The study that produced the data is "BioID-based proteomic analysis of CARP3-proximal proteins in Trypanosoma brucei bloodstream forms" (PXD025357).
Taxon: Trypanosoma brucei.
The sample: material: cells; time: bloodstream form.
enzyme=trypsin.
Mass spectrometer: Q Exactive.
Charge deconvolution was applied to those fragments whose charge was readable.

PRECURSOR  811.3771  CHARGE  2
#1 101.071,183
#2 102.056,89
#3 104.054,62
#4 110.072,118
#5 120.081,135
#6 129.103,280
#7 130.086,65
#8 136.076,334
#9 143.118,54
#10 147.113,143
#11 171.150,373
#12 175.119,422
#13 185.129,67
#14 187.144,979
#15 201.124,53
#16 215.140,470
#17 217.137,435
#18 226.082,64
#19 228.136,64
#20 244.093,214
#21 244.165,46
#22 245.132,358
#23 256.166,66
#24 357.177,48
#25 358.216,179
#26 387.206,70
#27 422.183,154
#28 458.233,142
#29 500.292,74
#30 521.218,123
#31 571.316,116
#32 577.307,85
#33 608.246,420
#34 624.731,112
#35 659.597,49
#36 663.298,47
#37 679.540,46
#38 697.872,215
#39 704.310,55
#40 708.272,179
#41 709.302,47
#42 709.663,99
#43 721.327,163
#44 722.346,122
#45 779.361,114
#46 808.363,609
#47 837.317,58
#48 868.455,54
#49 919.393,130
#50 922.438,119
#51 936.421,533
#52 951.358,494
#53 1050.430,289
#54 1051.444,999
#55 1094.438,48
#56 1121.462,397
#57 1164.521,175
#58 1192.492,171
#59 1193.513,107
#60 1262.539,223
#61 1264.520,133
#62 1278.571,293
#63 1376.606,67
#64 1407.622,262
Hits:
1) TIENLDQSLSC[Carbamidomethyl]GER	firm
Modified residues: carbamidomethylation on C11
Explained intensity: 51%
Bonds covered: 10 of 13
Species: Trypanosoma brucei
Neutral mass: 1620.740 Da
Order taken from the database: T1-I2, C11-E13
Matched peaks: 175.119: y1, 521.218: y4, 608.246: y5, 721.327: y6, 808.363: y7, 936.421: y8, 1051.444: y9, 1164.521: y10, 1278.571: y11, 1407.622: y12, 704.310: y12(2+), 215.140: b2, 458.233: b4, 571.316: b5, 919.393: y8-17, 187.144: a2, 201.124: internal SL, 226.082: internal EN-18, 228.136: internal NL, 244.093: internal EN, 357.177: internal IEN, 101.071: immonium Q, 102.056: immonium E